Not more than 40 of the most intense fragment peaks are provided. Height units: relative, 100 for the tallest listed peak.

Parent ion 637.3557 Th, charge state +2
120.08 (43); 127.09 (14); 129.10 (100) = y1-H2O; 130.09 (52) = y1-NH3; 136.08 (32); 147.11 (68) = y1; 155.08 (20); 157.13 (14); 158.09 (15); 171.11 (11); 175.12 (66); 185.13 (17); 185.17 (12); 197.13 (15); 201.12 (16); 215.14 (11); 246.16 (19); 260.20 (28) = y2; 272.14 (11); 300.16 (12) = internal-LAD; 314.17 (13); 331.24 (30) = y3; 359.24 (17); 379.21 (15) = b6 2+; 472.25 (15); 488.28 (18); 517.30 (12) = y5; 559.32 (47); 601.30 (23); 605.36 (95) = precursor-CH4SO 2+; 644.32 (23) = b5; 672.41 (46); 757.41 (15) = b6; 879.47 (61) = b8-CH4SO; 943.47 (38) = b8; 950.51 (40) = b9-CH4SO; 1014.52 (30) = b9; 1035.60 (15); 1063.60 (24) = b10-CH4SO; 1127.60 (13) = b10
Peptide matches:
1) [Formyl]-VRM[Oxidation]NVLADALK [0.55]
2) none of these [0.45]
Precursor neutral mass: 1272.697 Da

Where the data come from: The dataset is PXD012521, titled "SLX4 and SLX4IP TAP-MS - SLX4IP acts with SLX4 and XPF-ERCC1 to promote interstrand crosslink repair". Species of origin: Homo sapiens. Sample details: strain: HEK293T; material: cells; genotype: stable expression of C-terminal SFB-tagged SLX4IP; treatment: untreated; extract: tandem affinity purification (streptavidin and S-protein beads). The digesting enzyme was trypsin. Run on Q Exactive, fragmented with HCD.